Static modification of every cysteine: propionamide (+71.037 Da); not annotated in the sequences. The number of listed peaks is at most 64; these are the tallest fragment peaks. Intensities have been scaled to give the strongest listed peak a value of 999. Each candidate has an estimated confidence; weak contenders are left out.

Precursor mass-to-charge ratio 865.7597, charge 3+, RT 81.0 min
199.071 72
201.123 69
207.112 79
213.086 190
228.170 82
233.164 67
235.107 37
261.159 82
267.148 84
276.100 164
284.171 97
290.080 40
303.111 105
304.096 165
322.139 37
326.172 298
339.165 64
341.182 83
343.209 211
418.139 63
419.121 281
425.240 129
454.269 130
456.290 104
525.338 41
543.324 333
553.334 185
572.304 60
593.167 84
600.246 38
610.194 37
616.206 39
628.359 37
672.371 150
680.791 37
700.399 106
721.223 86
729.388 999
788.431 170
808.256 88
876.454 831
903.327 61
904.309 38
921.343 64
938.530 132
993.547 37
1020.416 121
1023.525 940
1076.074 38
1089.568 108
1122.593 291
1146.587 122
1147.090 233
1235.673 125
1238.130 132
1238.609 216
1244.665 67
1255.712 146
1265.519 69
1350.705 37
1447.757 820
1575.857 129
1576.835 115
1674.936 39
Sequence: CEDCQSLVKPDIVFFGESLPAR (confidence 0.99)
PTMs: only the fixed ones; Error: +2.5 ppm; Share of listed intensity explained: 78%; Cleavages seen: 18 of 21; Protein: NAD-dependent protein deacetylase sirtuin-2 (SIRT2, Q8IXJ6); Order not fixed by the main ion series: C1-E2, P20-R22
Labelled peaks: 201.123 int(SL), 213.086 int(PD), 228.170 int(VK), 276.100 a2, 290.080 int(DC), 303.111 int(CQ), 304.096 b2, 326.172 int(PDI), 341.182 int(KPD), 343.209 y3, 418.139 int(DCQ), 419.121 b3, 425.240 int(PDIV), 456.290 y4, 543.324 y5, 572.304 int(PDIVF), 593.167 b4, 672.371 y6, 680.791 b11(2+), 721.223 b5, 729.388 y7, 788.431 y14(2+), 808.256 b6, 876.454 y8, 903.327 b7-H2O, 904.309 b7-NH3, 921.343 b7, 993.547 y18-NH3(2+), 1020.416 b8, 1023.525 y9, 1122.593 y10, 1146.587 y20(2+), 1147.090 y20(2+) iso1, 1235.673 y11, 1350.705 y12, 1447.757 y13, 1575.857 y14, 1674.936 y15

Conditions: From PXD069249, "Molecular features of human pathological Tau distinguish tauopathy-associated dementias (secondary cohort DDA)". Sample: Homo sapiens. Sample conditions: material: brain tissue, Brodmann area 39; extract: sarkosyl-insoluble fraction; clinical group: progressive supranuclear palsy. Protease used: trypsin. Data were collected with HCD fragmentation on Q Exactive HF.